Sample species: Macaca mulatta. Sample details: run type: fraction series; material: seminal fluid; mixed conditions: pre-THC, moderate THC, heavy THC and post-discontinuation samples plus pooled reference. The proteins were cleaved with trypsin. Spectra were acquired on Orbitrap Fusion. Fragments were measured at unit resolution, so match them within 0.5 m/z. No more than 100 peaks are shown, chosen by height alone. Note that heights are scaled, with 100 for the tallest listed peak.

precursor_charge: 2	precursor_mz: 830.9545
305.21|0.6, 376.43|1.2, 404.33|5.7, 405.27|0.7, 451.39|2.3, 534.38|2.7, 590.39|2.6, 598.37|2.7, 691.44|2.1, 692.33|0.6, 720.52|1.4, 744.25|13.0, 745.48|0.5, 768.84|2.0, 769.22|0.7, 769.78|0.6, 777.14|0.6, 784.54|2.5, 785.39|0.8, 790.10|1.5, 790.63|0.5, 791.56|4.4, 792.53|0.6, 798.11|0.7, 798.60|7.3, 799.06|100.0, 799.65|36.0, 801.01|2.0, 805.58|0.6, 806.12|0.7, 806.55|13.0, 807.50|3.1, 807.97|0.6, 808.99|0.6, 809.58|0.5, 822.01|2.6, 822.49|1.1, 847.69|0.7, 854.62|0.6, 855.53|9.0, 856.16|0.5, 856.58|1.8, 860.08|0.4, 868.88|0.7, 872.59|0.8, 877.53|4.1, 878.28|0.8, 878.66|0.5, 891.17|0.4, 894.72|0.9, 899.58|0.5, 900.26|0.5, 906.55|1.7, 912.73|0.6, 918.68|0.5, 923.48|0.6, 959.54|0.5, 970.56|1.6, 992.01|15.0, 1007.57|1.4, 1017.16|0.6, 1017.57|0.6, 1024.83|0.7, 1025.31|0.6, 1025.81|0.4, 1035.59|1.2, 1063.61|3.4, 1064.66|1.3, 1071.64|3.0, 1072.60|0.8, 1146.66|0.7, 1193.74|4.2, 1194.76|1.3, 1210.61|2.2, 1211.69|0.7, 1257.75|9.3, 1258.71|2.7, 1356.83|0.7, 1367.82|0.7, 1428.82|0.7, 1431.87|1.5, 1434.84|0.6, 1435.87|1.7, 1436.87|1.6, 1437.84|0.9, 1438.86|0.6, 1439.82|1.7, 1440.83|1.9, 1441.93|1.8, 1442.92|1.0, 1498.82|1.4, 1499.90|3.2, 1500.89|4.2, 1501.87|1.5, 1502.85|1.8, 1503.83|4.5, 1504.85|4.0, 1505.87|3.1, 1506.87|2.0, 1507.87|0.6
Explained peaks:
* 806.55 = b4
* 1257.75 = y7
* 855.53 = y4
* 404.33 = b1
* 877.53 = b5
* 1063.61 = b6
* 807.50 = b4 isotope
* 1071.64 = y6
* 1258.71 = y7 isotope
* 598.37 = y2
* 590.39 = b2
* 822.01 = p-H2O++
* 784.54 = y3
* 451.39 = y1
* 1210.61 = b7
* 691.44 = b3
* 1064.66 = b6 isotope
* 1072.60 = y6 isotope
* 785.39 = y3 isotope
* 405.27 = b1 isotope
* 1211.69 = b7 isotope
* 692.33 = b3 isotope
Best candidate: [TMTpro]-VWTDAWM[Oxidation]K[TMTpro]
Est. probability: 99%
Not ruled out: -
Mods: a TMTpro tag on the N-terminus, oxidation on M7 and a TMTpro tag on K8; Formula: C65[13C]14H119N13[15N]4O19S; Theoretical neutral mass: 1659.8940 Da; Explained intensity: 22%; Bond coverage: 7 of 7; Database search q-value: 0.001